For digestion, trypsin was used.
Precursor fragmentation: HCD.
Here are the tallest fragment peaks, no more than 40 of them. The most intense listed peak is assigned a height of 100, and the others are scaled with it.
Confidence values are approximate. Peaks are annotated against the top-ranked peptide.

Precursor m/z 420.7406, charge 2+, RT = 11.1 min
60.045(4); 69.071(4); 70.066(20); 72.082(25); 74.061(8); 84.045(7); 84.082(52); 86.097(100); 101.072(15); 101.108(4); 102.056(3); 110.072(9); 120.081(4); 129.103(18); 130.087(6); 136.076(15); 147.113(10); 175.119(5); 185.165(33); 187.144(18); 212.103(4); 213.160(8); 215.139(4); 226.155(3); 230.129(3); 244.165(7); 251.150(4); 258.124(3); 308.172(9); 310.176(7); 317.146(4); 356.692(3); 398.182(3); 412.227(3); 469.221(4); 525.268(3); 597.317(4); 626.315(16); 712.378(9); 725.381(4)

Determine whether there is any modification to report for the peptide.
Negative.

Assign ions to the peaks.
ion	m/z
imm. P	70.066
imm. K-NH3	84.082
a(1)	101.108
y(1)-H2O	129.103
y(1)-NH3	130.087
y(1)	147.113
b(2)	226.155
y(2)	244.165
y(6) 2+	356.692
precursor-NH3 2+	412.227
b(5)	597.317
y(6)	712.378

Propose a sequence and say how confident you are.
{"KPNWAPK": "near certain"}